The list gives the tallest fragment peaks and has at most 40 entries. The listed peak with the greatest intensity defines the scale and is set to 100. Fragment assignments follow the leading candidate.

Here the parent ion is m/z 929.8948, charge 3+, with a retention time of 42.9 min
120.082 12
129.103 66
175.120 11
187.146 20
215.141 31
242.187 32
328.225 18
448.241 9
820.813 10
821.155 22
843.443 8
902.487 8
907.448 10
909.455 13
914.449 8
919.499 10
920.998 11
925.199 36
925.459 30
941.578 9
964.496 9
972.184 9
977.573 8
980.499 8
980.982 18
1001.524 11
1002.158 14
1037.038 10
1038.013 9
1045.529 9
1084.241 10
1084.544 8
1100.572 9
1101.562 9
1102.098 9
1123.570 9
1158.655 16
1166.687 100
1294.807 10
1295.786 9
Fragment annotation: 175.120 is y_1, 941.578 is y_8, 1294.807 is y_11, 1166.687 is y_22 2+, 215.141 is b_2, 328.225 is b_3, 187.146 is a_2
Sequence: TILKPLAVLTGGNNTPQKVAQLLLER [tentative, 60%]
Precursor neutral mass: 2786.663 Da

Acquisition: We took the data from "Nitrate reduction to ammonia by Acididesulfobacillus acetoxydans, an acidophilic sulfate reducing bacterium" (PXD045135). The analysed material came from Acididesulfobacillus acetoxydans. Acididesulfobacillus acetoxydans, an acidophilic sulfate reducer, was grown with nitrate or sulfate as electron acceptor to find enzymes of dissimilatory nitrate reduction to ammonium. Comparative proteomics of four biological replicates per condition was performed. Recorded for this sample: strain: DSM 29876; material: cells; medium: anoxic basal medium with glycerol and yeast extract; time: mid-exponential phase; treatment: sulfate as electron acceptor (20 mM sulfate). The digest was prepared with trypsin. Which instrument and fragmentation? Orbitrap Exploris 480 and HCD.